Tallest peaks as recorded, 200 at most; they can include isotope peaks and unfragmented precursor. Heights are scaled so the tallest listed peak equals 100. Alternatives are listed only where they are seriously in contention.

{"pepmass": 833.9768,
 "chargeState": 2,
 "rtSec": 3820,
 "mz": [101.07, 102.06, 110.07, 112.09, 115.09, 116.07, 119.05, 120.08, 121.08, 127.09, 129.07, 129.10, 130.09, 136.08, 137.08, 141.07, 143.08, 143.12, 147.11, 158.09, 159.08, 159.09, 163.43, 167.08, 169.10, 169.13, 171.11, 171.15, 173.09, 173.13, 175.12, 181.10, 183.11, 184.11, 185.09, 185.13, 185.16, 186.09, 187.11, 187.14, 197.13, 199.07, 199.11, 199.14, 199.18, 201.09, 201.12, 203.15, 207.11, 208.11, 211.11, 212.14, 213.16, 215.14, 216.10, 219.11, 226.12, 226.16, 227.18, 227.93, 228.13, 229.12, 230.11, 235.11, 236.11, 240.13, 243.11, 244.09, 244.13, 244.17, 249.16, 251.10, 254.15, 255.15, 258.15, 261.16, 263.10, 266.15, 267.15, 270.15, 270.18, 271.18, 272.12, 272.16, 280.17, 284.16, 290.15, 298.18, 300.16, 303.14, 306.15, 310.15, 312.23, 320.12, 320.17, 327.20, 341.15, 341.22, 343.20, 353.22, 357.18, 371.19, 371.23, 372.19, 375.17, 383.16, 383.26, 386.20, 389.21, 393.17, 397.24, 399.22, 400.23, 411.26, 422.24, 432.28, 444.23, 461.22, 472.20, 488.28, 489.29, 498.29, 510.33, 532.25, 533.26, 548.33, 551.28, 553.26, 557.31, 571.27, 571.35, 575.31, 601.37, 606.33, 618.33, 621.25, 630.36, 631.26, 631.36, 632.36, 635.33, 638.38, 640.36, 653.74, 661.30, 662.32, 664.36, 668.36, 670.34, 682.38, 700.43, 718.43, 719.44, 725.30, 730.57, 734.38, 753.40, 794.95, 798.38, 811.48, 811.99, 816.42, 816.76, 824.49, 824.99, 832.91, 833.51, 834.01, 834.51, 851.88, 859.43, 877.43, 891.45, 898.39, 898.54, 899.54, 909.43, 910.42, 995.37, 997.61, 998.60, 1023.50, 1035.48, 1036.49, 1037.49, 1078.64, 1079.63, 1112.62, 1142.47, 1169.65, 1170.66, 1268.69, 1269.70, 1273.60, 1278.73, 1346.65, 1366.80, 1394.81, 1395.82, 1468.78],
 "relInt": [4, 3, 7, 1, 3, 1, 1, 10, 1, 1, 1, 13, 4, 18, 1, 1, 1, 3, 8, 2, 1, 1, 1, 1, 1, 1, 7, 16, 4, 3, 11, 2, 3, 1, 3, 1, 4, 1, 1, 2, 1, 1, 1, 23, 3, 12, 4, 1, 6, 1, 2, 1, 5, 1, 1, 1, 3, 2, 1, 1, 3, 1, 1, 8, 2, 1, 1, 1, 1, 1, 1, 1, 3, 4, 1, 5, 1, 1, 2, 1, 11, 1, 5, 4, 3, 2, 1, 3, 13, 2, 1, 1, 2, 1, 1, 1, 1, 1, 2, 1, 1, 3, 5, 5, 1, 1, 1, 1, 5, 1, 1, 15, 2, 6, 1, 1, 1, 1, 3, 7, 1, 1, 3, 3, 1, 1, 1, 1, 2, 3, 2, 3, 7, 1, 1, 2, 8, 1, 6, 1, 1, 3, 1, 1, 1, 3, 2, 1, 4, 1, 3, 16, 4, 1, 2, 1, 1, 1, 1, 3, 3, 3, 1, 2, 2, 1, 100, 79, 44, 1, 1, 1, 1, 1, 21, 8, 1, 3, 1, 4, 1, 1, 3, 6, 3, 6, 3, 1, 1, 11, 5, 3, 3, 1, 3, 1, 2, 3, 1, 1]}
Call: VVAEVGDVPTVLVQNK [99%]
Modified residues: none; Chemical formula: C74H127N19O24; Calculated mass: 1665.9301 Da; Precursor mass error: +5.3 ppm; Matched intensity: 30%; Order not fixed by the main ion series: P9-T10
Assignments: 147.11 is y1, 261.16 is y2, 389.21 is y3, 488.28 is y4, 601.37 is y5, 700.43 is y6, 898.54 is y8, 997.61 is y9, 1112.62 is y10, 1169.65 is y11, 199.14 is b2, 270.18 is b3, 399.22 is b4, 498.29 is b5, 670.34 is b7, 1278.73 is b13, 129.10 is y1-18, 130.09 is y1-17, 244.13 is y2-17, 372.19 is y3-17, 171.15 is a2, 371.23 is a4, 272.12 is int. VGD, 280.17 is int. VPT-18, 298.18 is int. VPT, 300.16 is int. VAE, 312.23 is int. VLV, 341.22 is int. LVQ, 357.18 is int. AEVG, 371.19 is int. VGDV, 397.24 is int. VPTV, 411.26 is int. PTVL, 510.33 is int. PTVLV, 638.38 is int. PTVLVQ, 101.07 is imm(Q), 102.06 is imm(E), 400.23 is b4 M+1, 489.29 is y4 M+1, 899.54 is y8 M+1, 1170.66 is y11 M+1

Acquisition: Derived from Sus scrofa domesticus. Conditions of this sample: strain: primary endometrial cells; material: extracellular vesicles from cell culture medium; medium: DMEM without fetal bovine serum. Cleavage enzyme: trypsin. Measured on Q Exactive.